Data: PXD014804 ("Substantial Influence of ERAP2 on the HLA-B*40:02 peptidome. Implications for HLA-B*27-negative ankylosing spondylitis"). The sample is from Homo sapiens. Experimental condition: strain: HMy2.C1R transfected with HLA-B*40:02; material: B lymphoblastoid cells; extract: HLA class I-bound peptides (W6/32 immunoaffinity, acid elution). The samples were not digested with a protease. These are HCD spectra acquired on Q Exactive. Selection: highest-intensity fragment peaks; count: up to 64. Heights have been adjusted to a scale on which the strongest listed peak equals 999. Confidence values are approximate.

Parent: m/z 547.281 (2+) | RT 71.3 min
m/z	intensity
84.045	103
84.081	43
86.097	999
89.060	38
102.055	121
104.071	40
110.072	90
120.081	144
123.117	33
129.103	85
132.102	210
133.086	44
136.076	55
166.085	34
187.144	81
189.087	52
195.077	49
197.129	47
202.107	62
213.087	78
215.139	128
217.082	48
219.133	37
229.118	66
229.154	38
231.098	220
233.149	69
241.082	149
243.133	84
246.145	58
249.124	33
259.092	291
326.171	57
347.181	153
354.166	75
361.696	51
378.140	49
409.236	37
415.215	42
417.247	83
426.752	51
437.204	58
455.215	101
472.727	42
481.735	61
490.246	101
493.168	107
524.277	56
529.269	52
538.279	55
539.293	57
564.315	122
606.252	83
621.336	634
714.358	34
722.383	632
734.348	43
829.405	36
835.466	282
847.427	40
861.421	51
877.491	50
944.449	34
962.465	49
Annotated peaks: 84.045 E-H2O immonium, 86.097 L/I immonium, 102.055 a1, 120.081 F immonium, 132.102 y1, 187.144 int. LT-CO, 197.129 int. LT-H2O, 215.139 int. LT, 231.098 a2, 241.082 b2-H2O, 243.133 y2-H2O, 259.092 b2, 354.166 b3-H2O, 361.696 y6^2, 409.236 y7-H2O^2, 417.247 y3, 455.215 b4-H2O, 472.727 b8-H2O^2, 481.735 b8^2, 538.279 precursor-H2O^2, 564.315 y4, 621.336 y5, 722.383 y6, 835.466 y7, 944.449 b8-H2O, 962.465 b8
Putative peptide: EELTGFREL (confident)
Molecular formula: C48H76N12O17 | Calculated monoisotopic mass: 1092.5451 Da | Explained intensity: 69% | Bond coverage: 6 of 8 | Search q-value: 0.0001 | From protein: Proliferation marker protein Ki-67 (MKI67, P46013) | Residues: 1830-1838 | Taxon: Homo sapiens | Observed mass: 1092.547 Da | Stretches of unproven order: R7-E8